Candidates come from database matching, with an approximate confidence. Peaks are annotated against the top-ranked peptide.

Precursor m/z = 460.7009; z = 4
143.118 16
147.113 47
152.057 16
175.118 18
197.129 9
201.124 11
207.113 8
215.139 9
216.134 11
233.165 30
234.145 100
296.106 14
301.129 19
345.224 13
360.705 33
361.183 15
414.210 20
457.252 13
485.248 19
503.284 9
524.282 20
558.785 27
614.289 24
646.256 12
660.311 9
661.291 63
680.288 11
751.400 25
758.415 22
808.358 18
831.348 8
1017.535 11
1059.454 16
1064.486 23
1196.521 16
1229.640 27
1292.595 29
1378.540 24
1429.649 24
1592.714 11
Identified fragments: 147.11 (y1+), 216.13 (y2-H2O+), 234.15 (y2+), 646.26 (b10++), 1064.49 (y9+), 1292.60 (y11+), 1378.54 (b11+), 1429.65 (y12+), 1592.71 (y13+)
Proposed sequence: SC[Carbamidomethyl]YHLDERDDSLDSK [99%]
Modified residues: carbamidomethylation on C2 | Molecular formula: C74H114N22O31S | Share of listed intensity explained: 33% | Bonds covered: 8 of 14 | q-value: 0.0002 | Protein's organism: Caenorhabditis elegans | Order taken from the database: S1-C2, L5-D6, E7-D10, L12-D13

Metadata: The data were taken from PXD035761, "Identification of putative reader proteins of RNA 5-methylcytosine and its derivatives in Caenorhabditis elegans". The biological source of the sample is Caenorhabditis elegans. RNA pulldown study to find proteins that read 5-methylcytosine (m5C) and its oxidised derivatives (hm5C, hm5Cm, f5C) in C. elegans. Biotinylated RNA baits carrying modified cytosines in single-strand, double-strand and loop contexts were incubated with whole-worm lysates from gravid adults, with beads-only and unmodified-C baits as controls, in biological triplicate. The digestion used trypsin. The data come from Q Exactive. Note that fragments of known charge are reported as if singly charged.